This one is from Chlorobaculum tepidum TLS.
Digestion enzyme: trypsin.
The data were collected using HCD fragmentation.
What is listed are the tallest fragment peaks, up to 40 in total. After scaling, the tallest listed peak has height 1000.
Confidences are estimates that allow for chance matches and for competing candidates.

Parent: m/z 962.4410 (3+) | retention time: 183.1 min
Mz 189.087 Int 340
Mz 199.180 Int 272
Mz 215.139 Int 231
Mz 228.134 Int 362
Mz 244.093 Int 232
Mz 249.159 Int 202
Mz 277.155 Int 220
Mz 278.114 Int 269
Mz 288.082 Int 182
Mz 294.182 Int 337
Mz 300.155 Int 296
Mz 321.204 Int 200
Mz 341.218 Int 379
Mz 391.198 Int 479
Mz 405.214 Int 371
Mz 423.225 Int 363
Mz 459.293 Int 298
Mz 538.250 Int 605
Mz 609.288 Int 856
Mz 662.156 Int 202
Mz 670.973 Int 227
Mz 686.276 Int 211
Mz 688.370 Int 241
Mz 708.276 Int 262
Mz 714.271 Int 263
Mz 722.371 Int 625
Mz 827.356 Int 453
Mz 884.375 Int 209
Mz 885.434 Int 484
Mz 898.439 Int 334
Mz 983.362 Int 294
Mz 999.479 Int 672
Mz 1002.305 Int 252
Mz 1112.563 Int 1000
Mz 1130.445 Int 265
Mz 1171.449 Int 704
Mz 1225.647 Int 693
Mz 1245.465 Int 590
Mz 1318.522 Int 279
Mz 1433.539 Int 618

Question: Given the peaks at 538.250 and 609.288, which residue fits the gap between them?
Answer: Gap 71.038: alanine (A), residue mass 71.037.

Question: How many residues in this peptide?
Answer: 26 residues.

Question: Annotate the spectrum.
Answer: [(189.087, "b2"), (228.134, "int. QV"), (244.093, "int. DQ"), (277.155, "y2-NH3"), (278.114, "int. NY"), (288.082, "int. DGD"), (294.182, "y2"), (300.155, "int. LAD"), (341.218, "int. QVI"), (391.198, "int. INY"), (405.214, "y3-H2O"), (423.225, "y3"), (538.250, "y4"), (609.288, "y5"), (686.276, "a7"), (708.276, "b14-H2O^2"), (714.271, "b7"), (722.371, "y6"), (827.356, "b8"), (884.375, "b9"), (885.434, "y7"), (999.479, "y8"), (1112.563, "y9"), (1171.449, "b12"), (1225.647, "y10"), (1318.522, "b13"), (1433.539, "b14")]

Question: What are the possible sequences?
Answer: STDGDTHLGGDDFDQVIINYLADEFK (confidence 0.99)